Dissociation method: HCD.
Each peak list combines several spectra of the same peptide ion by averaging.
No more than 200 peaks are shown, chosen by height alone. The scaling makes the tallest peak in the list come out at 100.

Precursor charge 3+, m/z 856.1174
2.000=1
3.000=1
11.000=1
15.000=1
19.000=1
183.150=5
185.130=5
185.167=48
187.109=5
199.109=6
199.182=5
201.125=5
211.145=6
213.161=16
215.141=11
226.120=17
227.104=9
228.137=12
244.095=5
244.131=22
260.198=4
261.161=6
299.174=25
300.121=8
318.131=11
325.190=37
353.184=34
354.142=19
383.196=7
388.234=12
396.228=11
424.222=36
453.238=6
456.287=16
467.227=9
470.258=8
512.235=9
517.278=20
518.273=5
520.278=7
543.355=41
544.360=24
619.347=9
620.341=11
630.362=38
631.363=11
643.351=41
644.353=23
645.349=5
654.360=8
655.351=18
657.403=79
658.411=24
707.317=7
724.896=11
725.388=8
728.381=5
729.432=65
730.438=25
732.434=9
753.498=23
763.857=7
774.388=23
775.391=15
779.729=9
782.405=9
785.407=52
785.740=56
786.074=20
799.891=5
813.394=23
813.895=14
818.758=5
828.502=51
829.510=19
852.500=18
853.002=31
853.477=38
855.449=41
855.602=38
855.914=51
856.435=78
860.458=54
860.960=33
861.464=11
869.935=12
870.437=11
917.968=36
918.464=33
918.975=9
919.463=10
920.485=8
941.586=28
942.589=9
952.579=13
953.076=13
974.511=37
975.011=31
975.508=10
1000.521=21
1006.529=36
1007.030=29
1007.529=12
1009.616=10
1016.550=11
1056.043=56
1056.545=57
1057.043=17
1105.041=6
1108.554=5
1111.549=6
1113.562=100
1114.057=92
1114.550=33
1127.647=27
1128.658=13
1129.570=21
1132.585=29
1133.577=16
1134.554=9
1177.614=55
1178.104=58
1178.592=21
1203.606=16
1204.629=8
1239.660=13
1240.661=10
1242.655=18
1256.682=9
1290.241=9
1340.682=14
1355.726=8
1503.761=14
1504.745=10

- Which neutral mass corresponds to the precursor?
  M = (m/z − 1.00728) × 3 = 2565.330 Da.

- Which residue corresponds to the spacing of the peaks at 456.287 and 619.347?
  The peaks are 163.060 apart, matching tyrosine (Y) with residue mass 163.063.

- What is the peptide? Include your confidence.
  * LVKDYLDGVDVAEGELVVLENVR with a sodium ion in place of a proton (+21.982 Da); the site is not settled | 99%

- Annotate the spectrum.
  185.17 a2, 213.16 b2, 244.10 int. EN, 244.13 int. KD, 388.23 y3, 456.29 b4, 517.28 y4, 518.27 y4 M+1, 520.28 int. KDYL, 619.35 b5, 620.34 y11-17^2, 630.36 y5, 631.36 y5 M+1, 729.43 y6, 730.44 y6 M+1, 732.43 b6, 782.41 y14^2, 785.41 y21^3, 785.74 y21^3 M+1, 786.07 y21^3 M+2, 813.39 b15^2, 813.90 b15^2 M+1, 828.50 y7, 829.51 y7 M+1, 860.46 y16^2, 860.96 y16^2 M+1, 861.46 y16^2 M+2, 869.94 b16^2, 870.44 b16^2 M+1, 917.97 y17^2, 918.46 y17^2 M+1, 918.98 y17^2 M+2, 919.46 y17^2 M+3, 941.59 y8, 942.59 y8 M+1, 974.51 y18^2, 975.01 y18^2 M+1, 975.51 y18^2 M+2, 1016.55 b19-18^2, 1056.04 y19^2, 1056.55 y19^2 M+1, 1057.04 y19^2 M+2, 1105.04 y20-17^2, 1113.56 y20^2, 1114.06 y20^2 M+1, 1114.55 y20^2 M+2, 1127.65 y10, 1128.66 y10 M+1, 1177.61 y21^2, 1178.10 y21^2 M+1, 1178.59 y21^2 M+2, 1256.68 y11